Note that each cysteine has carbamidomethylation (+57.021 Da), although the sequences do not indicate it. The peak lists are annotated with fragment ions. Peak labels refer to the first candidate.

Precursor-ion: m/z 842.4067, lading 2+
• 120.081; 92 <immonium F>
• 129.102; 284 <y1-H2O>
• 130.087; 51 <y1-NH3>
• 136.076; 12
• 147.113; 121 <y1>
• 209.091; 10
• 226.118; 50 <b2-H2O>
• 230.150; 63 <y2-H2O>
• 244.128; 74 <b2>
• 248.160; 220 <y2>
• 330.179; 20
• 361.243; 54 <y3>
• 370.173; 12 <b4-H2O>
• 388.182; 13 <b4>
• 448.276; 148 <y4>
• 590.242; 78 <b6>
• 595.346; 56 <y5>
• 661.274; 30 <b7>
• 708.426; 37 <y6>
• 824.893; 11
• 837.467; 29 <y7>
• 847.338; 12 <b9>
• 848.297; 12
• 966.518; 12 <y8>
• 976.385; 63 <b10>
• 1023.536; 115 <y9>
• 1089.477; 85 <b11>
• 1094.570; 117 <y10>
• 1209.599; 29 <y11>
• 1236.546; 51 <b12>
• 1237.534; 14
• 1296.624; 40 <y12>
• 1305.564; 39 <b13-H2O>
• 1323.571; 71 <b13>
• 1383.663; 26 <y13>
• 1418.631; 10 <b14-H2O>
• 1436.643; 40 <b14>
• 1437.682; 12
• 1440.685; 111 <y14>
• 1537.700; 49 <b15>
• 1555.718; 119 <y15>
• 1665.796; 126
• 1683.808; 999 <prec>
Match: KDGSSDAGEELFSLTK
Probability correct: 0.99
Monoisotopic mass: 1682.7999 Da
Precursor mass error: -0.6 ppm
Matched intensity: 94%
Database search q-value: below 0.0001
Source protein: Uncharacterized protein (NVIE_011440, A0A060HFI8)
Precursor neutral mass: 1682.799 Da

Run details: The sample material stems from Nitrososphaera viennensis EN76. Experimental condition: strain: EN76; material: cells; treatment: copper limitation (TETA chelator); time: 13 days; extract: TRIzol protein extract. Cleavage enzyme: trypsin. Recorded on Q Exactive Plus. The software merged each recognised isotope cluster into one peak at charge 1.